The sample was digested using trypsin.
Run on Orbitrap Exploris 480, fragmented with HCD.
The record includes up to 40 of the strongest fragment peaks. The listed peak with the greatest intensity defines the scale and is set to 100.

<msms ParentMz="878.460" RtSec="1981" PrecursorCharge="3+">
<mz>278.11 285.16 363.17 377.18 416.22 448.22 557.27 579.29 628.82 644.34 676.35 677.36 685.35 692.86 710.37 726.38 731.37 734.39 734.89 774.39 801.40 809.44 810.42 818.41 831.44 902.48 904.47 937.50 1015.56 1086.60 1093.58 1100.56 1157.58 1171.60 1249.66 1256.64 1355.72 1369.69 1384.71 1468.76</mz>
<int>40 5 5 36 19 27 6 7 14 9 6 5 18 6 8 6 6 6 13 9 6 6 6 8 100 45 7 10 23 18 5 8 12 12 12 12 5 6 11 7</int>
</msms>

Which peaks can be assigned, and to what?
y6 677.36 | y7 +G 734.39 | y8 +P 831.44 | y8^2+ 416.22 | y9 +A 902.48 | y10 +I 1015.56 | y11 +A 1086.60 | y12 +Y 1249.66 | y21^2+ 1093.58 | b2 +YN 278.11 | b3 +V 377.18 | b4 +A 448.22 | b6 +PV 644.34 | b7 +S 731.37 | b8 +S 818.41 | b11 +PIE 1157.58 | b13 +VQ 1384.71 | internal NVA 285.16 | internal QYA 363.17 | internal PGTAMV 557.27

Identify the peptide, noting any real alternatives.
#1 YNVAPVSSPIEVQYAIAPGTAMVQK [99%]